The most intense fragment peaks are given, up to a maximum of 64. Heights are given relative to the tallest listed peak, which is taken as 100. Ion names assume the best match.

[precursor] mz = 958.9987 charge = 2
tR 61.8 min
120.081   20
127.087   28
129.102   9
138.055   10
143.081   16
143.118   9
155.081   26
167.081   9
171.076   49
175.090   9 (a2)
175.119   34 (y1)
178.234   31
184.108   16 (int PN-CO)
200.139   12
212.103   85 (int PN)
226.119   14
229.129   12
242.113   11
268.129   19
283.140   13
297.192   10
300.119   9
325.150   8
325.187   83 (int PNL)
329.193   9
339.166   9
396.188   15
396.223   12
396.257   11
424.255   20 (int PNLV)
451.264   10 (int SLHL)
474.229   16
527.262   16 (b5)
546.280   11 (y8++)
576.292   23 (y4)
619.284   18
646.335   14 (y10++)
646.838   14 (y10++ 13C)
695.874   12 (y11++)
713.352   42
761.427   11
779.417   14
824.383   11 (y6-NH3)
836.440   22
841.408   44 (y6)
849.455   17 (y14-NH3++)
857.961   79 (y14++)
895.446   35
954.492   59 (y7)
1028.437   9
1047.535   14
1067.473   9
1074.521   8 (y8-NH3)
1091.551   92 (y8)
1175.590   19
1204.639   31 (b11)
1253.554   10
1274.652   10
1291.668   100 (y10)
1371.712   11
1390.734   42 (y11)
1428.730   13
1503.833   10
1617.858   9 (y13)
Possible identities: {"AMPNLVSLHLQHC(cam)QIR": 0.99}
Modifications: carbamidomethylation on C13
Elemental formula: C82H137N27O22S2
Theoretical neutral mass: 1915.9873 Da
Intensity explained: 57%
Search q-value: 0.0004
Source protein: Chondroadherin (CHAD, O15335)
Location: 73-88
Taxon: Homo sapiens
Measured neutral mass: 1915.983 Da
Residues whose order the peaks leave open: A1-M2, N4-L5, S7-L8, C13-I15

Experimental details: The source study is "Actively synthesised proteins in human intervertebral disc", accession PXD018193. In terms of species, the sample is from Homo sapiens. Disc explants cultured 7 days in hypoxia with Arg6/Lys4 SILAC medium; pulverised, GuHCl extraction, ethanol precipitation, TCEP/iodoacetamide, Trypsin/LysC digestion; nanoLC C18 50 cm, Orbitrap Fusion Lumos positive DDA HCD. Sample details: material: annulus fibrosus; treatment: ex vivo explant culture with heavy arginine and lysine in hypoxia (1% oxygen); time: 7 days; medium: arginine- and lysine-free alpha-MEM with 10% dialysed FBS, Arg6 and Lys4. Enzyme: trypsin. Fragmentation was carried out by HCD, with Orbitrap Fusion Lumos as the instrument.